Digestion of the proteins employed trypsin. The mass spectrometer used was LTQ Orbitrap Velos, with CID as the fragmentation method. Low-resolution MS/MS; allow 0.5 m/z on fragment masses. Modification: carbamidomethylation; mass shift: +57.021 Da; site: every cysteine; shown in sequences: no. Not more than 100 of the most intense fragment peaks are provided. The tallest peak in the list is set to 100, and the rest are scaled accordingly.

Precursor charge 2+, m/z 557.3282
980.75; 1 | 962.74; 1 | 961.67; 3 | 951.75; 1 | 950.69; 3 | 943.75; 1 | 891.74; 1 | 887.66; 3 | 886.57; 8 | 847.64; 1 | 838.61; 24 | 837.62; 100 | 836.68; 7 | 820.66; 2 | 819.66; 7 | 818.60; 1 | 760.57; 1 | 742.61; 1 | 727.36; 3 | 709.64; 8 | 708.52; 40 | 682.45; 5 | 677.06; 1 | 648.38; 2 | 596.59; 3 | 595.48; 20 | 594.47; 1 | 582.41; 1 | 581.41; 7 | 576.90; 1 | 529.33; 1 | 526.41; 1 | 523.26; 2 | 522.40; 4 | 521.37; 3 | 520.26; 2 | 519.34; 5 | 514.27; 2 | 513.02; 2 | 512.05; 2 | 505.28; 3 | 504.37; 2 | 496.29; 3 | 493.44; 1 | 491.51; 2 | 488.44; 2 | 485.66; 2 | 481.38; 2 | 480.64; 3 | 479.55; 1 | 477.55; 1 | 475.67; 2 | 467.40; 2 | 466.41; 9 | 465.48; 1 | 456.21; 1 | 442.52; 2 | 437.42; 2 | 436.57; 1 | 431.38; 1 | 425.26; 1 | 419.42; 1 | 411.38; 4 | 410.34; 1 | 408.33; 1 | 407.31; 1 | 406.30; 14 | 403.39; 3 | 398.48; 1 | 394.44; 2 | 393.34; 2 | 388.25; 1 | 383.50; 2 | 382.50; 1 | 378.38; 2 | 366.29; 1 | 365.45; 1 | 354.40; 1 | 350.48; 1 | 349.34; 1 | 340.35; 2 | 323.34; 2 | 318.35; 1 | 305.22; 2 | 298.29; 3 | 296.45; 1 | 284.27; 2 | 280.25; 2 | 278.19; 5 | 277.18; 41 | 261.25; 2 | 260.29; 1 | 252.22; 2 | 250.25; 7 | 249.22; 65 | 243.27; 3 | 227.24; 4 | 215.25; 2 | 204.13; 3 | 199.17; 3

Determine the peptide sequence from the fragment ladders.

A precursor at m/z 557.3282 with charge 2+ means a neutral mass of 1112.642 Da.

y ladder from the C-terminus, baseline water + proton = 19.018:
y? 252.22: +233.20 = an open gap
y? 466.41: +214.19 = a gap that could be D + V, or L/I + T
y? 595.48: +129.07 = E
y? 708.52: +113.04 = L/I
y? 837.62: +129.10 = E
y? 950.69: +113.07 = L/I
Delta (MH+ - last y): 162.96 = Y

b fragments, read from the N-terminus, starting with one proton (1.007):
b2 277.18: +276.17 = a gap that could be E + F, or E + M(+15.99), or L/I + Y
b3 406.30: +129.12 = E
b4 519.34: +113.04 = L/I
b5 648.38: +129.04 = E
b? 961.67: +313.29 = an open gap
From the final b ion to the whole peptide (MH+ minus water): 133.97 = an open gap

From b 961.67, y 252.22 and the neutral mass: 99.23 = V

That gives YLELE[214.19]V[133.97]; these steps do not settle the rest. L stands for leucine or isoleucine, which have the same mass.

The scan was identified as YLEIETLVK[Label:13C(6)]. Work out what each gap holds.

214.19 Da is TL, whose residues add up to 214.132.
133.97 Da is K[Label:13C(6)], whose residues add up to 134.115.
The peptide's calculated mass is 1112.642 Da.

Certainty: confident
Fragment annotation: 249.22 -> a2; 252.22 -> y2; 277.18 -> b2; 298.29 -> y5^2; 406.30 -> b3; 407.31 -> b3+i; 466.41 -> y4; 467.40 -> y4+i; 519.34 -> b4; 520.26 -> b4+i; 595.48 -> y5; 596.59 -> y5+i; 648.38 -> b5; 708.52 -> y6; 709.64 -> y6+i; 819.66 -> y7-H2O; 820.66 -> y7-H2O+i; 837.62 -> y7; 838.61 -> y7+i; 950.69 -> y8; 951.75 -> y8+i; 961.67 -> b8; 962.74 -> b8+i